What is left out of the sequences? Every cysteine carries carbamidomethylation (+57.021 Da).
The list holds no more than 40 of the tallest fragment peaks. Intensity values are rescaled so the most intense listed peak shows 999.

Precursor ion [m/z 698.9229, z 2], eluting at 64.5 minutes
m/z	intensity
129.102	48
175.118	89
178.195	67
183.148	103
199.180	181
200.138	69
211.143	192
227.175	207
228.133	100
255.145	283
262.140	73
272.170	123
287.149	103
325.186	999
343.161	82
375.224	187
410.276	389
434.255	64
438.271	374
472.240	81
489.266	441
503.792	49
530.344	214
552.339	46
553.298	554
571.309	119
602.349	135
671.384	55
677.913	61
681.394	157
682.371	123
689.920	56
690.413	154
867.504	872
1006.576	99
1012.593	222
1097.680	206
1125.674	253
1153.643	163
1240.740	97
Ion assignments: 175.118 -> y1 +R | 272.170 -> y2 +P | 671.384 -> y6 | 867.504 -> y8 +PV | 434.255 -> y8++ | 227.175 -> b2 +IL | 530.344 -> b4 +FR | 1012.593 -> b9 | 1125.674 -> b10 +L | 255.145 -> y2-NH3 | 1006.576 -> y9-NH3 | 503.792 -> y9-NH3++ | 1153.643 -> y10-NH3 | 199.180 -> a2 | 1097.680 -> a10 | 689.920 -> precursor-H2O++ | 690.413 -> precursor-NH3++
Proposed sequence: ILFRPVASQLPR
ID confidence: near certain
Mods: none | Formula: C65H109N19O15 | Calculated monoisotopic mass: 1395.8351 Da | Precursor error: -2.7 ppm | Bonds covered: 6 of 11 | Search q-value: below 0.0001 | Source protein: Prohibitin 1 (PHB1, P35232) | Protein's organism: Homo sapiens

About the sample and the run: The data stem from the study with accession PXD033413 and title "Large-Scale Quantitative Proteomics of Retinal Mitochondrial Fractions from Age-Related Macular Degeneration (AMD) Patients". Species of origin: Homo sapiens. Conditions of this sample: material: retinal pigment epithelium, organelle-enriched fraction; clinical group: early AMD (Minnesota Grading System stage 2). The protein sample was treated with trypsin for digestion. Spectra from Orbitrap Fusion Lumos.